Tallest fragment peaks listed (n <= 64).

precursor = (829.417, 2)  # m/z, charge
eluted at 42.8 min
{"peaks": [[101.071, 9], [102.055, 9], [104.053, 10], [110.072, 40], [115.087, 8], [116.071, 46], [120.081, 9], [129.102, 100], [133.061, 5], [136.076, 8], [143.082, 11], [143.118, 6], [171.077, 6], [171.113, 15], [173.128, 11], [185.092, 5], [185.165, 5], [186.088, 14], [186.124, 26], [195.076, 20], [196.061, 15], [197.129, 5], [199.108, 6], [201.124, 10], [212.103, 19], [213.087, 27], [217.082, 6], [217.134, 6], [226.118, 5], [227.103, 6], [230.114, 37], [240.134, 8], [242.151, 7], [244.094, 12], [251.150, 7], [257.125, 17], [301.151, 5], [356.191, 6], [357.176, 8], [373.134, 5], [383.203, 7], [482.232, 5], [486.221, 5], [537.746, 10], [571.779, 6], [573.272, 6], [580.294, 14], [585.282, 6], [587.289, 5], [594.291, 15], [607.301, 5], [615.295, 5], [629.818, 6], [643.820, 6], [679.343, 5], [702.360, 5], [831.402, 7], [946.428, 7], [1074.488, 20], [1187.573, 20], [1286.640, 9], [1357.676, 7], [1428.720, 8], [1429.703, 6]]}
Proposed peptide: GKMQGSLEDQIVAANP
Assignment confidence: near certain
Runners-up: none
Modifications: none | Molecular formula: C69H116N20O25S | Theoretical neutral mass: 1656.8141 Da | Bond coverage: 10 of 15 | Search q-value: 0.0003 | Observed mass: 1656.819 Da
Identified fragments: 101.071 is immonium Q, 102.055 is immonium E, 104.053 is immonium M, 116.071 is y1, 186.124 is b2, 212.103 is y2-18, 213.087 is y2-17, 230.114 is y2, 242.151 is internal VAA, 257.125 is internal AAN, 301.151 is y3, 356.191 is internal VAAN, 357.176 is internal DQI, 373.134 is internal EDQ, 486.221 is internal LEDQ, 537.746 is b10(2+), 585.282 is b11-18(2+), 594.291 is b11(2+), 643.820 is b12(2+), 679.343 is b13(2+), 702.360 is b7, 831.402 is b8, 946.428 is b9, 1074.488 is b10, 1187.573 is b11, 1286.640 is b12, 1357.676 is b13, 1428.720 is b14

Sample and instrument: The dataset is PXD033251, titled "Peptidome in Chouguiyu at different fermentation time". Sample source (organism): Siniperca chuatsi. Sample conditions: material: fermented fish (Chouguiyu); treatment: spontaneous fermentation; time: 8 days fermentation; extract: peptide extract (0.01 M HCl, ethanol deproteinised). Proteolytic digestion was not part of the sample preparation. Spectra were acquired by HCD fragmentation; the instrument was Q Exactive HF.